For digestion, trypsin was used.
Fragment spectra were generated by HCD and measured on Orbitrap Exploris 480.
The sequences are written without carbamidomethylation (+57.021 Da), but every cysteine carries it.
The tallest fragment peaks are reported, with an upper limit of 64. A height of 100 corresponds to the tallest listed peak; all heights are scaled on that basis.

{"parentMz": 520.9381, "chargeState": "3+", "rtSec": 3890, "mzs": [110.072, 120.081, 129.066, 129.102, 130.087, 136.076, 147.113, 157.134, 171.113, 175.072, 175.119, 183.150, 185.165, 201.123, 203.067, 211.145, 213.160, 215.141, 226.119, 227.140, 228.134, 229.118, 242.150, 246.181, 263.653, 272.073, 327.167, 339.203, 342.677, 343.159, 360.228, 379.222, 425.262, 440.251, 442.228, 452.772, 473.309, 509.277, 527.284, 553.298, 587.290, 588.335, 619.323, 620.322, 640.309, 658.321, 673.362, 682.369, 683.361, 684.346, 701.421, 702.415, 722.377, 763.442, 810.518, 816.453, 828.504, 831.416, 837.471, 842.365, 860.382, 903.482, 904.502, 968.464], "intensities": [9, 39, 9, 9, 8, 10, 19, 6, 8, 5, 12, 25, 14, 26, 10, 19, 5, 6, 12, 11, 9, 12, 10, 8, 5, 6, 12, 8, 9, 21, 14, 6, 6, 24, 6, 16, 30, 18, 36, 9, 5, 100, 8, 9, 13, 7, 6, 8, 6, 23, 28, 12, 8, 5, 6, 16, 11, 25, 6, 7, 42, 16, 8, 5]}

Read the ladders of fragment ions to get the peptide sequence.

With a charge of 3+, the precursor at m/z 520.9381 amounts to 1559.792 Da as a neutral molecule.

y ladder, read from the C-terminal end, beginning with water plus a proton (19.018):
y1 147.113: +128.095 = K
y2 246.181: +99.068 = V
y3 360.228: +114.047 = N
y4 473.309: +113.081 = L/I
y5 588.335: +115.026 = D
y6 701.421: +113.086 = L/I
y7 816.453: +115.032 = D
y8 903.482: +87.029 = S
Going from the last y ion to the whole peptide (MH+): 657.32 = an open gap

b series, N-terminal residue first, counted from a proton (1.007):
b 327.167: +326.160 = an open gap
b 440.251: +113.084 = L/I
b 527.284: +87.033 = S
b 658.321: +131.037 = M
b 860.382: +202.061 = a gap that may be A + M, or D + S (this step gives no order)

From these steps alone: (326.160 Da)LSMSDLDLNVK. Leu and Ile weigh the same, so both are written L.

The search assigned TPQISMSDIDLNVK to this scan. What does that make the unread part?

326.160 = TPQ (calculated 326.159)
Its calculated mass is 1559.787 Da, and the precursor gives 1559.792.

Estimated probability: 98%
Fragment annotation:
  129.10 y(1)-H2O
  130.09 y(1)-NH3
  147.11 y(1)
  171.11 a(2)
  175.07 internal SD-CO
  201.12 internal IS
  203.07 internal SD
  226.12 internal PQ
  228.13 internal LN
  229.12 internal DI
  242.15 internal QI
  246.18 y(2)
  327.17 b(3)
  339.20 internal PQI
  360.23 y(3)
  440.25 b(4)
  442.23 internal DLNV
  473.31 y(4)
  509.28 b(5)-H2O
  527.28 b(5)
  588.34 y(5)
  640.31 b(6)-H2O
  658.32 b(6)
  701.42 y(6)
  816.45 y(7)
  842.37 b(8)-H2O
  860.38 b(8)
  903.48 y(8)